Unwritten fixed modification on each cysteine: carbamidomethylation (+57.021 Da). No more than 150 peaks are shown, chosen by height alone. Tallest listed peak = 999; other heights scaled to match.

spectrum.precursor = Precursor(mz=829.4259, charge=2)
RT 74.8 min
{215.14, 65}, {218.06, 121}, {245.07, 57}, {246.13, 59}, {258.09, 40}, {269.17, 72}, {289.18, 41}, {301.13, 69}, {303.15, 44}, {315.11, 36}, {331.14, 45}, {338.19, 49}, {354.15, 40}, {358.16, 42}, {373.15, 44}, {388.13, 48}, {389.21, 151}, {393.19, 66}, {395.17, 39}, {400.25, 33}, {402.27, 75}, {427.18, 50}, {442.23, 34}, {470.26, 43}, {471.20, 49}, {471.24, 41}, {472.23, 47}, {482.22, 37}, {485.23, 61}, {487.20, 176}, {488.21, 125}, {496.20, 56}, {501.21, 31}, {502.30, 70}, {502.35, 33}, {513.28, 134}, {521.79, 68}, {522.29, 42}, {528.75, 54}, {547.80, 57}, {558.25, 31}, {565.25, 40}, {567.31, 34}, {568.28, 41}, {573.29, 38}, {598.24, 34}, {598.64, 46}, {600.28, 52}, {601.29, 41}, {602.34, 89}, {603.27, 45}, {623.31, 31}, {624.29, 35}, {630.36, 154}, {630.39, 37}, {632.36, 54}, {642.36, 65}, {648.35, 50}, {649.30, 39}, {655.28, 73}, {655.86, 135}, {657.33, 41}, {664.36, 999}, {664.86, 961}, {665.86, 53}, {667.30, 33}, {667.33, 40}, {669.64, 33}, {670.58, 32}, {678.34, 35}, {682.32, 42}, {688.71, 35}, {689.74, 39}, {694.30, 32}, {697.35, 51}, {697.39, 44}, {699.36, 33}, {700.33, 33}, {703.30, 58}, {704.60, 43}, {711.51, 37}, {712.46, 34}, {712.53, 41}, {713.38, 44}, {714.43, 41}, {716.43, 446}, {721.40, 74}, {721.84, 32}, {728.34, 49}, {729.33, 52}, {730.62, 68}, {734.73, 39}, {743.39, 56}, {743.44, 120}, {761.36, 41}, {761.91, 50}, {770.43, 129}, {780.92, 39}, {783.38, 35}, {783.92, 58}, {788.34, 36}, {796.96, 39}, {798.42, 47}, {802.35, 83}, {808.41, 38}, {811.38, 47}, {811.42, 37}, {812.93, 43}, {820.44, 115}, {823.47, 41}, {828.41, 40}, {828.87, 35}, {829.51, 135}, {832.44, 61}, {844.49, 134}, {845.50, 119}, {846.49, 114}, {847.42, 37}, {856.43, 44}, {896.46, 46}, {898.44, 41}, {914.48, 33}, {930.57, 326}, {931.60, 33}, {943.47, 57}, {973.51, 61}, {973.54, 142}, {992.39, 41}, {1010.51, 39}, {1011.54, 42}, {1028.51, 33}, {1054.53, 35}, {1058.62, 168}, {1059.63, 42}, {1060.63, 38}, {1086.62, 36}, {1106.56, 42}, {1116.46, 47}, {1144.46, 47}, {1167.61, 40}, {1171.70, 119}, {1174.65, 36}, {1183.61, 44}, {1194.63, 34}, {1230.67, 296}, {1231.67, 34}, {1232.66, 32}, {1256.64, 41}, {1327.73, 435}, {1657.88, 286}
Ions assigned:
664.36  y12(2+)
664.86  y12(2+) 13C
1327.73  y12
1230.67  y11
630.36  y5
389.21  y3
973.54  y8
655.86  y12-NH3(2+)
844.49  y7
218.06  b2
743.44  y6
820.44  precursor-H2O(2+)
502.30  y4
331.14  b3
303.15  a3
667.33  b7-H2O
1010.51  b10-H2O
1086.62  y9
1231.67  y11 13C
1028.51  b10
Candidates:
* GCLPGSLETLQLDVR (99%)
Modifications: only the fixed ones
Molecular formula: C70H120N20O24S
Calculated mass: 1656.8505 Da
Precursor mass error: -8.0 ppm
Intensity explained: 35%
Bonds covered: 10 of 14
Order not shown by the fragments: G1-C2, G5-S6, D13-R15
Likely also present: VEEEIQTLSQVLAAK (2+), giving b3 358.16, y4 402.27, b4 487.20, y7 716.43, y9 930.57, y10 1058.62, y11 1171.70, b11 1256.64

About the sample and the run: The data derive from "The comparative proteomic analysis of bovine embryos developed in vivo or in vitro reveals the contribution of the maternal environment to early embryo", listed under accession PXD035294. Organism of origin: Bos taurus. Recorded for this sample: material: pool of 4 embryos; time: 8-12 cell stage. Proteins were proteolysed with trypsin. Mass spectrometer: timsTOF.